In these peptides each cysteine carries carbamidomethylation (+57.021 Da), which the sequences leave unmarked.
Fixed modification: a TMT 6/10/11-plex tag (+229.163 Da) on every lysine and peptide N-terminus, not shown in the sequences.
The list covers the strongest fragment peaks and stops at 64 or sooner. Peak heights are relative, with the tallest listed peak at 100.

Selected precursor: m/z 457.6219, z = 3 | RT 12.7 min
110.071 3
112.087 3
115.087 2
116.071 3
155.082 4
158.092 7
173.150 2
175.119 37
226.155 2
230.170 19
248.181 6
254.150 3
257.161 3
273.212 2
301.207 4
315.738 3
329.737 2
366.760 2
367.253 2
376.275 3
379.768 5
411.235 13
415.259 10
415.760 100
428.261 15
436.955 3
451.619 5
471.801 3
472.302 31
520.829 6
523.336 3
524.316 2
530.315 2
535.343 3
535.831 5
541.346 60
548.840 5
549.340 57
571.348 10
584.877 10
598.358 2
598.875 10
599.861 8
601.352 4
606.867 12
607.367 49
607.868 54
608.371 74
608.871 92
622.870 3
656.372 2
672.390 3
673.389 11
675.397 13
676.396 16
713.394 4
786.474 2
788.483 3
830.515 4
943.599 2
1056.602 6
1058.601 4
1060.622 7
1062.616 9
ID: AKGDIPGVR (99%)
Monoisotopic mass: 1369.8447 Da
Precursor mass error: -0.6 ppm
Matched intensity: 47%
Bond coverage: 8 of 8
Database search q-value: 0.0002
From protein: 40S ribosomal protein s23-like protein (CTHT_0005070, G0RY17)
Organism: Chaetomium thermophilum
Observed mass: 1369.844 Da
Explained peaks:
110.071 3 none
112.087 3 imm R-NH3
115.087 2 none
116.071 3 none
155.082 4 PG internal
158.092 7 y1-NH3
173.150 2 none
175.119 37 y1
226.155 2 none
230.170 19 intact tag
248.181 6 none
254.150 3 PGV internal
257.161 3 y2-NH3
273.212 2 a1
301.207 4 b1
315.738 3 none
329.737 2 b2²⁺
366.760 2 none
367.253 2 none
376.275 3 none
379.768 5 none
411.235 13 y4-NH3
415.259 10 none
415.760 100 b4²⁺
428.261 15 y4
436.955 3 none
451.619 5 parent-H2O³⁺
471.801 3 none
472.302 31 b5²⁺
520.829 6 b6²⁺
523.336 3 none
524.316 2 y5-NH3
530.315 2 KGD internal
535.343 3 none
535.831 5 y8²⁺
541.346 60 y5
548.840 5 none
549.340 57 b7²⁺
571.348 10 none
584.877 10 none
598.358 2 none
598.875 10 b8²⁺
599.861 8 none
601.352 4 none
606.867 12 none
607.367 49 none
607.868 54 none
608.371 74 none
608.871 92 none
622.870 3 none
656.372 2 y6
672.390 3 none
673.389 11 none
675.397 13 none
676.396 16 none
713.394 4 y7
786.474 2 none
788.483 3 none
830.515 4 b4
943.599 2 b5
1056.602 6 none
1058.601 4 none
1060.622 7 none
1062.616 9 none

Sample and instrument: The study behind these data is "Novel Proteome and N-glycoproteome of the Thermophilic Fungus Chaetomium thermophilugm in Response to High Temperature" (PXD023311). Species: Thermochaetoides thermophila. Proteolytic enzyme: trypsin. Acquisition details: instrument Q Exactive Plus, fragmentation HCD.